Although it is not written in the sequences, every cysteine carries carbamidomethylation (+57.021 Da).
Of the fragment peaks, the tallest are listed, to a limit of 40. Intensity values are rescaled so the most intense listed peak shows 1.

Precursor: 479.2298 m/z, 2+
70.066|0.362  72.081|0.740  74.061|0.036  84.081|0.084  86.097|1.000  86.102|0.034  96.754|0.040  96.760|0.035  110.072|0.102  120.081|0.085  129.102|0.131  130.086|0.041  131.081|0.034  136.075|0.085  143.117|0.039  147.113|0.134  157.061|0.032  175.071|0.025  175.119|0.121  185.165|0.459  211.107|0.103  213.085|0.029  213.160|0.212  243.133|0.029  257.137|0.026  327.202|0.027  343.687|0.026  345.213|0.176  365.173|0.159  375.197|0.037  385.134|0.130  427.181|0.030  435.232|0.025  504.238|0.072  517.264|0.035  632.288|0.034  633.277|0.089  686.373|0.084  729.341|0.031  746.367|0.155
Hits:
- [Acetyl]-SVPDGDPTK	99%
Modified residues: acetylation on the N-terminus; Monoisotopic mass: 956.4451 Da; Precursor error: -0.0 ppm; Residues the ladder does not order: S1-V2, G5-D6, P7-T8
Assigned peaks:
ion	m/z
y1+ +K	147.113
y3+ +PT	345.213
y5+ +GD	517.264
y6+ +D	632.288
y7+ +P	729.341
y7++	365.173
y1-H2O+	129.102
y1-NH3+	130.086
y3-H2O+	327.202
b2-H2O+	211.107
int(PDGD)	385.134
immonium P	70.066
immonium V	72.081
immonium T	74.061
immonium K-NH3	84.081

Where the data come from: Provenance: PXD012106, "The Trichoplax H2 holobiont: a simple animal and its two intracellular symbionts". Species of origin: Trichoplax sp. H2. Sample conditions: material: whole animals. Protein cleavage by trypsin. Fragment spectra were generated by HCD and measured on Q Exactive.